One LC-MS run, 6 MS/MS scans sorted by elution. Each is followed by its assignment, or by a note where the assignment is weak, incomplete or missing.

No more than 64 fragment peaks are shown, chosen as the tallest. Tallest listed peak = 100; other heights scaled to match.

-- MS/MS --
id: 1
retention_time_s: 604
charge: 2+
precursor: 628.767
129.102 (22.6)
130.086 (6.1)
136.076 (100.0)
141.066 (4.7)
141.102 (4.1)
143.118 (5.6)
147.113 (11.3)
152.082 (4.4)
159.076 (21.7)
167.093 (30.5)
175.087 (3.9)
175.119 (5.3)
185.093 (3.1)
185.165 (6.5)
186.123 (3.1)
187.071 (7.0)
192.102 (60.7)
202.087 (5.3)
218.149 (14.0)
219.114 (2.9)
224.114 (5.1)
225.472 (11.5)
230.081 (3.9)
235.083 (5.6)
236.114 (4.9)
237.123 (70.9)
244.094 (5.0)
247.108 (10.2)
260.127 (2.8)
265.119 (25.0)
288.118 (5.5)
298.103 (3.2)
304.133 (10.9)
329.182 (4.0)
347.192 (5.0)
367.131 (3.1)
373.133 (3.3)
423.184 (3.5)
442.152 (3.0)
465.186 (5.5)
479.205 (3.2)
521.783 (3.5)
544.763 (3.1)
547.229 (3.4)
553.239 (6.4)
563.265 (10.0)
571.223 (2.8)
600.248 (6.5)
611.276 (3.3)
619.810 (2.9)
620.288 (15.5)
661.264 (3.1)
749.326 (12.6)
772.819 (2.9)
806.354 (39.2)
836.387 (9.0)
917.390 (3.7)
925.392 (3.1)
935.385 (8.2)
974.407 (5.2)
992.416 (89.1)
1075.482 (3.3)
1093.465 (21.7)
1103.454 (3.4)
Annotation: 147.113 [y1 +K], 218.149 [y2 +A], 347.192 [y3 +E], 620.288 [y5 +SE[+57.0215]], 749.326 [y6 +E], 806.354 [y7 +G], 935.385 [y8 +E], 992.416 [y9 +G], 1093.465 [y10 +T], 547.229 [y10 2+], 265.119 [b2 +YT], 129.102 [y1-H2O], 130.086 [y1-NH3], 329.182 [y3-H2O], 917.390 [y8-H2O], 974.407 [y9-H2O], 247.108 [b2-H2O], 304.133 [b3-H2O], 237.123 [a2], 141.066 [internal TG-H2O], 159.076 [internal TG], 187.071 [internal GE], 244.094 [internal GEG], 288.118 [internal TGE], 373.133 [internal GEGE], 136.076 [immonium Y]
Proposed peptide: YTGEGESE[+57.0215]EAK (prob. 0.55); or YTGEGE[+57.0215]SEEAK (prob. 0.15); or other (prob. 0.30)
The peaks do not settle the modification site.
Observed mass: 1255.519 Da

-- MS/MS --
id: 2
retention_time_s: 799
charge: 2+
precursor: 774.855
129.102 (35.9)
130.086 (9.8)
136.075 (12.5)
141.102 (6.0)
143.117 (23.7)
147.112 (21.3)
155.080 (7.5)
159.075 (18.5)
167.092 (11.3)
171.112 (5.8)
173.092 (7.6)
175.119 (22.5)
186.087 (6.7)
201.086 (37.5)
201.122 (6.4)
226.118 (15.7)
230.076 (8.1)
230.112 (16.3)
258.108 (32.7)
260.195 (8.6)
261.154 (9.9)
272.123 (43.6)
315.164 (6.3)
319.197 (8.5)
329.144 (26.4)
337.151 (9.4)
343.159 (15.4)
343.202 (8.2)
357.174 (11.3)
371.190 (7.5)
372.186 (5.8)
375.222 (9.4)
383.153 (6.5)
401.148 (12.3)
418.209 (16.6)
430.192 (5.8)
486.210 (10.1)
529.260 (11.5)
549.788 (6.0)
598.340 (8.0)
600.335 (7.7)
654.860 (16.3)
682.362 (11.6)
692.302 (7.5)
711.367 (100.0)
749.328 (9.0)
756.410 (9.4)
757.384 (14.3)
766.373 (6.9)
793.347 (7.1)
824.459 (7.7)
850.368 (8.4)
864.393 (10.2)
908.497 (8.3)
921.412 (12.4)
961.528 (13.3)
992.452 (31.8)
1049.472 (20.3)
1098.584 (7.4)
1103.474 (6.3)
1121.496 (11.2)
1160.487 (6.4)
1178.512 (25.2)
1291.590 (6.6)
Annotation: 147.112 [y1 +K], 260.195 [y2 +L], 375.222 [y3 +D], 749.328 [y6 +SDD[+57.0215]], 850.368 [y7 +T], 921.412 [y8 +A], 992.452 [y9 +A], 1049.472 [y10 +G], 1178.512 [y11 +E], 201.086 [b2 +AE], 272.123 [b3 +A], 371.190 [b4 +V], 129.102 [y1-H2O], 130.086 [y1-NH3], 529.260 [y4-H2O], 173.092 [a2], 258.108 [internal EGA], 329.144 [internal EGAA], 357.174 [internal AVEG]
Proposed peptide: AEAVEGAATSDD[+57.0215]DLK (prob. 0.50); or AEAVEGAATSD[+57.0215]DDLK (prob. 0.20); or other (prob. 0.30)
The peaks do not settle the modification site.
Observed mass: 1547.695 Da

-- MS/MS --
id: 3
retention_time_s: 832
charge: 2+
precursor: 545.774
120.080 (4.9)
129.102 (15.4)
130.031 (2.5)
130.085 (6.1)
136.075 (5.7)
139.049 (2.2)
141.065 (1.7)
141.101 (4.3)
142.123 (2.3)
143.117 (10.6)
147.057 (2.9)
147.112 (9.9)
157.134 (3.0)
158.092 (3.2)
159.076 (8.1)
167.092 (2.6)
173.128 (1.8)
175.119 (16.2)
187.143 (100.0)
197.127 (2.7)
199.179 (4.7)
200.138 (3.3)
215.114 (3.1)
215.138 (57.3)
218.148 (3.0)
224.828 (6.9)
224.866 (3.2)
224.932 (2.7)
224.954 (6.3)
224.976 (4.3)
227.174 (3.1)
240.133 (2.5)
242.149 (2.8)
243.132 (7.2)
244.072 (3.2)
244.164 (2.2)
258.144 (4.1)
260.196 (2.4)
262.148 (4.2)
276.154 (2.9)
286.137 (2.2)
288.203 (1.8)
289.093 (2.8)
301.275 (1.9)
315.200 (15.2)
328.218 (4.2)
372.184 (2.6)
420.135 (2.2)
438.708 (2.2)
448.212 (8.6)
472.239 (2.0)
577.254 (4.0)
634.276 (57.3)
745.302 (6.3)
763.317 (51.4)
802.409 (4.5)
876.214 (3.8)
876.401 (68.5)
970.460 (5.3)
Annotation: 175.119 [y1 +R], 262.148 [y2 +S], 448.212 [y3 +E[+57.0215]], 577.254 [y4 +E], 634.276 [y5 +G], 763.317 [y6 +E], 876.401 [y7 +L], 438.708 [y7 2+], 215.138 [b2 +TL], 328.218 [b3 +L], 158.092 [y1-NH3], 745.302 [y6-H2O], 197.127 [b2-H2O], 187.143 [a2], 199.179 [internal LL-CO], 227.174 [internal LL], 243.132 [internal LE]
Proposed peptide: TLLEGEE[+57.0215]SR (prob. 0.75); or other (prob. 0.25)
Observed mass: 1089.533 Da

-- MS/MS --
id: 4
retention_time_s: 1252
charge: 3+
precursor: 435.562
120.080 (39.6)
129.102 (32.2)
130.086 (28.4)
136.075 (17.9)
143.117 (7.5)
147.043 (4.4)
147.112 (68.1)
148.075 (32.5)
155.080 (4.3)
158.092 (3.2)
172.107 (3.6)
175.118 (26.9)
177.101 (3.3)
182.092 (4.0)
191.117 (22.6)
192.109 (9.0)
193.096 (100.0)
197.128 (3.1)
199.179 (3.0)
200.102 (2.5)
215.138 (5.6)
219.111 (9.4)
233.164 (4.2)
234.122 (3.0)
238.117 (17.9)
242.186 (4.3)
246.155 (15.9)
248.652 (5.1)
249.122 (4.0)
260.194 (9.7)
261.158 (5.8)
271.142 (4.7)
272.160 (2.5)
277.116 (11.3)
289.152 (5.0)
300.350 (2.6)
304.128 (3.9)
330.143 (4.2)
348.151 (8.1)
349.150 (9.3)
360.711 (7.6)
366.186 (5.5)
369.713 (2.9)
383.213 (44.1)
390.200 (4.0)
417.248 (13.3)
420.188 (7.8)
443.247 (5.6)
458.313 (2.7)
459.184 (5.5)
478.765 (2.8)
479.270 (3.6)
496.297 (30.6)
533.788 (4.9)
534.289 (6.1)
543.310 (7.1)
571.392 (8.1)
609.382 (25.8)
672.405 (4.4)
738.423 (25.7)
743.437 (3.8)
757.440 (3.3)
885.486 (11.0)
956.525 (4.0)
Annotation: 175.118 [y1 +R], 246.155 [y2 +A], 383.213 [y3 +H], 192.109 [y3 2+], 496.297 [y4 +I], 248.652 [y4 2+], 609.382 [y5 +L], 738.423 [y6 +E], 369.713 [y6 2+], 885.486 [y7 +F], 443.247 [y7 2+], 956.525 [y8 +A], 478.765 [y8 2+], 349.150 [b2 +[+57.0215]-YQ], 420.188 [b3 +A], 158.092 [y1-NH3], 366.186 [y3-NH3], 479.270 [y4-NH3], 360.711 [y6-H2O 2+], 533.788 [y9-H2O 2+], 534.289 [y9-NH3 2+], 193.096 [a1], 172.107 [internal QA-CO], 191.117 [internal AF-CO], 200.102 [internal QA], 219.111 [internal AF], 249.122 [internal FE-CO], 277.116 [internal FE], 330.143 [internal AFE-H2O], 348.151 [internal AFE], 390.200 [internal FEL], 120.080 [immonium F], 136.075 [immonium Y]
Proposed peptide: [+57.0215]-YQAFELIHAR (prob. 0.70); or other (prob. 0.30)
Observed mass: 1303.664 Da

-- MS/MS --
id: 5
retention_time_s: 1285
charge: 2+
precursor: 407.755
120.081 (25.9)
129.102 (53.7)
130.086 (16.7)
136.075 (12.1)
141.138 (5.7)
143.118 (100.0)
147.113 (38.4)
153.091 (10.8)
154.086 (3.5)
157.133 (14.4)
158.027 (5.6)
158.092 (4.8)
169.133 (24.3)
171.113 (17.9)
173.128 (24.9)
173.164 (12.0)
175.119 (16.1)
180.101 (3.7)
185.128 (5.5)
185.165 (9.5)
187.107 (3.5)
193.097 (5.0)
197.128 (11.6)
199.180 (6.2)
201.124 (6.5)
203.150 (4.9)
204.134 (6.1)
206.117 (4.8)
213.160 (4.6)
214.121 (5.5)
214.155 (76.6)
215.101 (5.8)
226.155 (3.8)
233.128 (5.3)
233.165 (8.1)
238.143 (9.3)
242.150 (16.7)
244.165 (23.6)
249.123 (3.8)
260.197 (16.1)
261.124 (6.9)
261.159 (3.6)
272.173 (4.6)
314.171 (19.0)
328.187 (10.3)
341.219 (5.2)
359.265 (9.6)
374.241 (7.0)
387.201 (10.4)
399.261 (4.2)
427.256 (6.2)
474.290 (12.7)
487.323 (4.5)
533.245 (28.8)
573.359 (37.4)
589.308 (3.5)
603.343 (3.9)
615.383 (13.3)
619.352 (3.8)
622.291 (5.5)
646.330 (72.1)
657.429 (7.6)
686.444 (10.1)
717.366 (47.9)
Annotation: 147.113 [y1 +K], 260.197 [y2 +L], 359.265 [y3 +V], 474.290 [y4 +D], 573.359 [y5 +V], 686.444 [y6 +L], 242.150 [b2 +[+57.0215]-AL], 341.219 [b3 +V], 129.102 [y1-H2O], 130.086 [y1-NH3], 214.155 [a2], 314.171 [internal VDV], 328.187 [internal LVD], 427.256 [internal LVDV]
Proposed peptide: [+57.0215]-ALVDVLK (prob. 0.85); or other (prob. 0.15)
Theoretical neutral mass: 813.4960 Da | Share of listed intensity explained: 34% | Cleavages seen: 6 of 6 | Observed mass: 813.495 Da | Order not fixed by the main ion series: none

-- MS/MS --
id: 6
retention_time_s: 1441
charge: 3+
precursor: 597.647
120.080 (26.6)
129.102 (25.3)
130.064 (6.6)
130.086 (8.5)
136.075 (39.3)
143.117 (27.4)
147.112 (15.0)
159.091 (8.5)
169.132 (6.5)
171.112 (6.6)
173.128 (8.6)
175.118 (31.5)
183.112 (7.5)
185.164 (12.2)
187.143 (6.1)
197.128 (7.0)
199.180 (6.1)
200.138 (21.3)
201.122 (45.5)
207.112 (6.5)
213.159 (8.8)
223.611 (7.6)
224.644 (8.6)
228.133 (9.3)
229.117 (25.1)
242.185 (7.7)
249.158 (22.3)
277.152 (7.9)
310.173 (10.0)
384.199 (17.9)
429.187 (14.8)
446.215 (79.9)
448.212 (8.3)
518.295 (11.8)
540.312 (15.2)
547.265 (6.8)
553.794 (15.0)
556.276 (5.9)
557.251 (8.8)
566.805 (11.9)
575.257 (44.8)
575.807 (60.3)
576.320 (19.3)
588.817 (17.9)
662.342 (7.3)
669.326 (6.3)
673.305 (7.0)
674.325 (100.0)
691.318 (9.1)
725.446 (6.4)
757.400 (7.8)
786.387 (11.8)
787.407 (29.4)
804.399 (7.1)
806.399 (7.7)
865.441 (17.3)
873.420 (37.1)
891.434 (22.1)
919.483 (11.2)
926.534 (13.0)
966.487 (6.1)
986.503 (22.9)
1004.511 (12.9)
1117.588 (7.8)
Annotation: 175.118 [y1 +R], 446.215 [y3 +PC[+71.0371]], 223.611 [y3 2+], 575.257 [y4 +E], 674.325 [y5 +V], 787.407 [y6 +I], 384.199 [b3 +VFH], 547.265 [b4 +Y], 691.318 [b6 +GS], 804.399 [b7 +I], 891.434 [b8 +S], 1004.511 [b9 +L], 1117.588 [b10 +I], 429.187 [y3-NH3], 557.251 [y4-H2O], 673.305 [b6-H2O], 786.387 [b7-H2O], 873.420 [b8-H2O], 986.503 [b9-H2O], 173.128 [internal SI-CO], 183.112 [internal SI-H2O], 185.164 [internal IV-CO], 201.122 [internal SI], 213.159 [internal IV], 229.117 [internal VE], 120.080 [immonium F], 136.075 [immonium Y]
Proposed peptide: VFHYGSISLIVEPC[+71.0371]R (prob. 0.75); or other (prob. 0.25)
Observed mass: 1789.919 Da

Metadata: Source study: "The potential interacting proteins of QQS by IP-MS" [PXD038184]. Sample source (organism): Arabidopsis thaliana. Experimental condition: material: anthers; time: flower stage 12-15; extract: immunoprecipitate. Protein digestion was performed with trypsin. Setup: LTQ, HCD.